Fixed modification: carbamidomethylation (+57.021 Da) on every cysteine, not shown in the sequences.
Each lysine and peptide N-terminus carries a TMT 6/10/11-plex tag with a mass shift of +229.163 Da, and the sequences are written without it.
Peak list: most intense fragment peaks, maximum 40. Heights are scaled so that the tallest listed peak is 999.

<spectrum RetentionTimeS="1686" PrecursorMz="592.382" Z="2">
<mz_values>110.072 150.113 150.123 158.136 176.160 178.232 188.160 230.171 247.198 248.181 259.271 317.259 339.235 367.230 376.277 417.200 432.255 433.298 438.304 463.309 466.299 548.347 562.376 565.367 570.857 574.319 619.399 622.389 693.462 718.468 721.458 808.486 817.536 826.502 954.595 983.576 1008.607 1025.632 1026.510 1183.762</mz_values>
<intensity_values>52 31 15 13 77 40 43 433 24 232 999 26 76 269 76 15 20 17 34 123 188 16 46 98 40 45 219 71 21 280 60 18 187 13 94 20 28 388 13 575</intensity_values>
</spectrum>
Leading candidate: HVVGVSK
Probability correct: 99%
Chemical formula: C48[13C]8H96N12[15N]2O13
Calculated mass: 1182.7490 Da
Matched intensity: 56%
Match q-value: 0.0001
Ion assignments:
y1 +K: 376.277
y2 +S: 463.309
y3 +V: 562.376
y4 +G: 619.399
y5 +V: 718.468
y6 +V: 817.536
b1 +H: 367.230
b2 +V: 466.299
b3 +V: 565.367
b4 +G: 622.389
b5 +V: 721.458
b6 +S: 808.486
a1: 339.235
a2: 438.304
a5: 693.462
precursor: 1183.762
imm H: 110.072
tag ion: 230.171

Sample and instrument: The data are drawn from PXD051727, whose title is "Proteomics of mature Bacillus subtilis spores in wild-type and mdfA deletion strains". Organism of origin: Bacillus subtilis PY79. The study asks how metabolic differentiation during sporulation, which depends on the mdfA (yjbA) gene, affects the proteome of mature Bacillus subtilis spores. Wild-type and mdfA deletion spores were labelled with two TMT10plex tags (129C and 130N), combined, and split into eight high-pH reversed-phase fractions. Sample conditions: strain: PY79; material: mature spores; extract: high pH reversed-phase peptide fraction; fraction: 6. Digested with trypsin. The instrument used was Orbitrap Fusion.